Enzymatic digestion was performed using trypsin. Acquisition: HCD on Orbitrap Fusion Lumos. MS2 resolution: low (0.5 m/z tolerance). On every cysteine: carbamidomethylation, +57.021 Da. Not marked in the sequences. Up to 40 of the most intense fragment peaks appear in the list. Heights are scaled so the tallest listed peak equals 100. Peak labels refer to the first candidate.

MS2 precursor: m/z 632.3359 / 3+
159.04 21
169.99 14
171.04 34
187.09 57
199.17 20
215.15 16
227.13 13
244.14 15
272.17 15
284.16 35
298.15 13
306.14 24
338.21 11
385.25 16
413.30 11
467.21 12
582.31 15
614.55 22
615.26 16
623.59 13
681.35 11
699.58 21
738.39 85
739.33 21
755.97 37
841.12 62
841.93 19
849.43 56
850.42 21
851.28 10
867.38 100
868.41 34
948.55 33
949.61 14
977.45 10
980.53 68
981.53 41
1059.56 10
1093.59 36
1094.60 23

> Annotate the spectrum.
306.14 y2, 849.43 y7, 977.45 y8, 614.55 y10(2+), 699.58 y12(2+), 755.97 y13(2+), 841.12 y15(2+), 215.15 b2, 272.17 b3, 385.25 b4, 738.39 b14(2+), 187.09 a2, 244.14 a3, 850.42 y7+i

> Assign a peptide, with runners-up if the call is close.
TIGILGLSYKPETTDMR
Est. probability: 99%

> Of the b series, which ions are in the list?
b2, b3, b4 and b14.

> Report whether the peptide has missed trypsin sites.
Missed sites: 0.

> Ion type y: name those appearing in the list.
y2, y7, y8, y10, y12, y13 and y15.